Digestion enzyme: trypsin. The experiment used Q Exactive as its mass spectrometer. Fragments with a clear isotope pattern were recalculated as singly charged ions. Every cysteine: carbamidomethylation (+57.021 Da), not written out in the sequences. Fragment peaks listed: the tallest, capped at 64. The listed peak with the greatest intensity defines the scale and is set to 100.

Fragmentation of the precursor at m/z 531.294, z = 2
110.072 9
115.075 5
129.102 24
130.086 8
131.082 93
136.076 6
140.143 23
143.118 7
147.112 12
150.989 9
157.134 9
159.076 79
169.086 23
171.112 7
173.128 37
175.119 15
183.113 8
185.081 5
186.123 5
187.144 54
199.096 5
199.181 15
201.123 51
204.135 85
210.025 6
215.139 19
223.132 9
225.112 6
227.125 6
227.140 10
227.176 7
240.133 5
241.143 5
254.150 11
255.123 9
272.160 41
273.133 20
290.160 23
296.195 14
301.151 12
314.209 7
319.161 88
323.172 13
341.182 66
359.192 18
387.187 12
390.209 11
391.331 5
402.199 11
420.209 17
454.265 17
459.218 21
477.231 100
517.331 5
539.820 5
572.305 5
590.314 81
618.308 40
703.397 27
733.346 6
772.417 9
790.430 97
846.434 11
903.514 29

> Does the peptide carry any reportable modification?
Yes, list deamidation on N9.

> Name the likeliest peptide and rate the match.
  SAISILGTN(deam)GK (secure, 99%)

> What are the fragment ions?
129.10 -> y1-H2O; 130.09 -> y1-NH3; 131.08 -> a2; 143.12 -> int. LG-CO; 147.11 -> y1; 159.08 -> b2; 171.11 -> int. LG; 173.13 -> int. IS-CO; 183.11 -> int. IS-H2O; 186.12 -> y2-H2O; 199.18 -> int. IL-CO; 201.12 -> int. IS; 204.14 -> y2; 227.18 -> int. IL; 254.15 -> b3-H2O; 272.16 -> b3; 296.20 -> int. ISI-H2O; 301.15 -> y3-H2O; 314.21 -> int. ISI; 319.16 -> y3; 341.18 -> b4-H2O; 359.19 -> b4; 387.19 -> int. LGTN(deam); 402.20 -> y4-H2O; 420.21 -> y4; 454.27 -> b5-H2O; 459.22 -> y5-H2O; 477.23 -> y5; 572.31 -> y6-H2O; 590.31 -> y6; 703.40 -> y7; 772.42 -> y8-H2O; 790.43 -> y8; 903.51 -> y9

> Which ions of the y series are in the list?
y1, y2, y3, y4, y5, y6, y7, y8 and y9.